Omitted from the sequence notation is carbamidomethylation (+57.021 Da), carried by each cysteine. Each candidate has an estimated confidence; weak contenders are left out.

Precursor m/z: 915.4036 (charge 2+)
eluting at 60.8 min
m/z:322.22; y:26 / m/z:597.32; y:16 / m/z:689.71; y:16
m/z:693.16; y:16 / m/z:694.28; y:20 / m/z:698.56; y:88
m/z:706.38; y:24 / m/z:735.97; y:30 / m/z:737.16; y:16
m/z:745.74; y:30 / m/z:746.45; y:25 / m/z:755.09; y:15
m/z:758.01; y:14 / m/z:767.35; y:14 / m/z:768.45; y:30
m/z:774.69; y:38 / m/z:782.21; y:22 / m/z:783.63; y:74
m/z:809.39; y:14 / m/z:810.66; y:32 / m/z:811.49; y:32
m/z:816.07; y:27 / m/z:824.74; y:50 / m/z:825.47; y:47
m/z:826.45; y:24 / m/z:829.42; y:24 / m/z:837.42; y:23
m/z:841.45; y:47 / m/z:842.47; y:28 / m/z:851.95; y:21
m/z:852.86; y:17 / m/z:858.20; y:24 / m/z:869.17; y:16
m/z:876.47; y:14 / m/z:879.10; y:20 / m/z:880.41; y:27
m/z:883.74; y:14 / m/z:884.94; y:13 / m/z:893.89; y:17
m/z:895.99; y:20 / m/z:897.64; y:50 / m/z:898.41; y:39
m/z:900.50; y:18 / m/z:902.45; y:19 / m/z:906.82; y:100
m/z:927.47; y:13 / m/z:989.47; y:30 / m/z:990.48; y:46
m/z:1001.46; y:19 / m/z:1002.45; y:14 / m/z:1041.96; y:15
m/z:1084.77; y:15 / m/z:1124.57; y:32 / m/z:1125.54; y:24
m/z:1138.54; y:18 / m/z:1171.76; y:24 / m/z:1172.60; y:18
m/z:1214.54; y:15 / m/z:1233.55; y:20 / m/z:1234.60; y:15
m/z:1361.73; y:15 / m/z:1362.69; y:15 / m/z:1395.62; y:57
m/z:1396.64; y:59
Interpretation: TYGLPCHCPFKEGTY [99%]
Formula: C82H116N20O24S2
Error: +0.7 ppm
Cleavages seen: 8 of 14
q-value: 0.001
Protein match: Ganglioside GM2 activator (GM2A, P17900)
Protein positions: 131-145
Observed mass: 1828.793 Da
Peak annotations: 597.32 y5 | 841.45 y7 | 1001.46 y8 | 1138.54 y9 | 1395.62 y11 | 698.56 y11²⁺ | 755.09 y12²⁺ | 783.63 y13²⁺ | 322.22 b3 | 829.42 b7 | 989.47 b8 | 1233.55 b10 | 1361.73 b11 | 774.69 b13²⁺ or y13-H2O²⁺ | 906.82 prec-H2O²⁺ | 842.47 y7 13C | 1002.45 y8 13C | 1234.60 b10 13C | 1362.69 b11 13C | 1396.64 y11 13C

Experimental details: The biological material was derived from Homo sapiens. Digestion protease: trypsin. The fragmentation method was CID. Expect fragment mass errors of up to 0.5 m/z.